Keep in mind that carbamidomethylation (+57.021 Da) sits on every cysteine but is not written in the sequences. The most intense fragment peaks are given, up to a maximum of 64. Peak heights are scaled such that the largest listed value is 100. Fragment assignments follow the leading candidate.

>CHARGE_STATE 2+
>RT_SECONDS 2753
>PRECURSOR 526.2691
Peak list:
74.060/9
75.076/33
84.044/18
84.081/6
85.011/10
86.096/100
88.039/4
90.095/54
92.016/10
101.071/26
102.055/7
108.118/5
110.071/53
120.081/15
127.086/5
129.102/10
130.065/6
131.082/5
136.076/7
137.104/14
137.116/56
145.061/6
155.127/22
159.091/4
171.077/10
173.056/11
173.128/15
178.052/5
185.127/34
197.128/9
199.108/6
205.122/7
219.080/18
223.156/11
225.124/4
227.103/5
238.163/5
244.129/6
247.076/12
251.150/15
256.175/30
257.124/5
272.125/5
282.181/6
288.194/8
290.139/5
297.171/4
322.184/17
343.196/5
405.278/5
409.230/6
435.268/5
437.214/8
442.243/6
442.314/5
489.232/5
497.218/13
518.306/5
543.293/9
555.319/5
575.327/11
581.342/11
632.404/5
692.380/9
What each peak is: 155.127 -> y1+ +K(+8) | 256.175 -> y2+ +T | 442.243 -> y4+ +AD | 555.319 -> y5+ +I | 692.380 -> y6+ +H | 247.076 -> b2+ +DM | 497.218 -> b4+ +IH | 137.116 -> y1-H2O+ | 238.163 -> y2-H2O+ | 88.039 -> a1+ | 219.080 -> a2+ | 437.214 -> int. HIAD | 74.060 -> imm(T) | 86.096 -> imm(L/I) | 110.071 -> imm(H)
Possible sequences:
1) DMIHIADTK(+8) | moderate

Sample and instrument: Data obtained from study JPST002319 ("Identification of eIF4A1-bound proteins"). The sample material stems from Homo sapiens. The sample: strain: HEK293; material: cells; extract: streptavidin pulldown; silac mix: light naive cells vs heavy SBP-tagged eIF4A1-expressing cells. The proteins underwent trypsin digestion. Acquired on Q Exactive.